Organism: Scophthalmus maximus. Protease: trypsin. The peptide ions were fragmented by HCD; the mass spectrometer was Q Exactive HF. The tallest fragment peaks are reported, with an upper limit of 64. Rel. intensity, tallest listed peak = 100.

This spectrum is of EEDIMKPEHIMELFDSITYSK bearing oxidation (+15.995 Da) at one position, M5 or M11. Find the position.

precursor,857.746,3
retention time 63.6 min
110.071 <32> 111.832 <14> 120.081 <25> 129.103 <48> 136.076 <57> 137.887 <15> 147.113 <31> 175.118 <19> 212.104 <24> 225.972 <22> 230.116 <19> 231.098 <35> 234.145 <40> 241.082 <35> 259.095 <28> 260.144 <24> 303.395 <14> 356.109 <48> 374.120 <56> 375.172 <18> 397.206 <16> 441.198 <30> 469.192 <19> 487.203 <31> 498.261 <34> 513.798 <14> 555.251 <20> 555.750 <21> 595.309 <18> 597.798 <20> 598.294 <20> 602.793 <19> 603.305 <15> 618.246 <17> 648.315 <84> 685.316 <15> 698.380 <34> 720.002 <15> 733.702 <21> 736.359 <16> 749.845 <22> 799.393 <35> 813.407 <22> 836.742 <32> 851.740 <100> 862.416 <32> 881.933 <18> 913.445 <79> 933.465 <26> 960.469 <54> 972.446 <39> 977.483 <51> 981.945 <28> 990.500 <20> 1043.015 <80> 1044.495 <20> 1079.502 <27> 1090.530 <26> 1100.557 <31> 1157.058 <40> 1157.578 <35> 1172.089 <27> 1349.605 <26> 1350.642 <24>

EEDIMKPEHIM[Oxidation]ELFDSITYSK, with M11 as the site. Supporting ion data: y15^2 at 913.445, b8 at 972.446 and y16^2 at 977.483. Fit: M11, not M5.

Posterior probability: 0.90
Fragment ions:
147.11,y1 +K
234.15,y2 +S
397.21,y3 +Y
498.26,y4 +T
698.38,y6 +SI
813.41,y7 +D
960.47,y8 +F
1349.61,y11 +M[Oxidation]EL
913.45,y15^2
977.48,y16^2 +K
1043.02,y17^2 +M
1157.06,y19^2 +DI
259.10,b2 +EE
374.12,b3 +D
487.20,b4 +I
618.25,b5 +M
972.45,b8 +KPE
555.25,b9^2 +H
685.32,b11^2 +IM[Oxidation]
749.85,b12^2 +E
129.10,y1-18
1090.53,y18-18^2
241.08,b2-18
356.11,b3-18
469.19,b4-18
602.79,b10-18^2
1079.50,b18-17^2
231.10,a2
851.74,precursor-18^3
260.14,int. MK
110.07,immonium H
120.08,immonium F
136.08,immonium Y
555.75,b9^2 isotope